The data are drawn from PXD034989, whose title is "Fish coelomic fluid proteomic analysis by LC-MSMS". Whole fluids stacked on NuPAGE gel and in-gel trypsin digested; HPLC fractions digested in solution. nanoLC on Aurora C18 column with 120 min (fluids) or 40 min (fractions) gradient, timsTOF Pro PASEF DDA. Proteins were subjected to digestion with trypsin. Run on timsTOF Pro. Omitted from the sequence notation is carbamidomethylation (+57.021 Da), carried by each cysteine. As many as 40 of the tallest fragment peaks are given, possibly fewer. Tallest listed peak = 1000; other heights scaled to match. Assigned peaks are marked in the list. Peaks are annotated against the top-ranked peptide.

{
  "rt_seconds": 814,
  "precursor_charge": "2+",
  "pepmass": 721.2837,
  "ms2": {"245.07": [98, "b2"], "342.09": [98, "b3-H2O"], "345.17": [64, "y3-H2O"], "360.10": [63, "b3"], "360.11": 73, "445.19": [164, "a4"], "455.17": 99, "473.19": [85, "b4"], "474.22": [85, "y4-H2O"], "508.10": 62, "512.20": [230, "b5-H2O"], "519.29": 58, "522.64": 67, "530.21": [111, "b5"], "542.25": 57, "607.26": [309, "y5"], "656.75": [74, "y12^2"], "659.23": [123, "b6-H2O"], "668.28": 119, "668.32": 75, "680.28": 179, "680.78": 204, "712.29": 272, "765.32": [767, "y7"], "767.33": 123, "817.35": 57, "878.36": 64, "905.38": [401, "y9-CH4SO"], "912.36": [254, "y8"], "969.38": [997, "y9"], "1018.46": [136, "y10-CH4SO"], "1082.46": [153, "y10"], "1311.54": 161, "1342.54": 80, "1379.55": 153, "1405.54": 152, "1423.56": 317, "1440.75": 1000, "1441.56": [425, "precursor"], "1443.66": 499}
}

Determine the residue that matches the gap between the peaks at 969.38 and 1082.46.
The gap comes to 113.08. The residue that fits is leucine or isoleucine (L/I), residue mass 113.08.

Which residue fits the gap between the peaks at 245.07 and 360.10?
A gap of 115.03 fits aspartate (D), residue mass 115.03.

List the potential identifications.
EDDLGM[+15.9949]GTDEESK [0.99]

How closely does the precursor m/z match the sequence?
Against the calculated m/z of 721.2854, the error is -2.3 ppm.

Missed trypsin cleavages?
The peptide contains none.

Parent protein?
Extracellular superoxide dismutase [Cu-Zn] (A0A8C1RF48, Cyprinus carpio), residues 224 to 236; number of other genes with the same peptide: 3.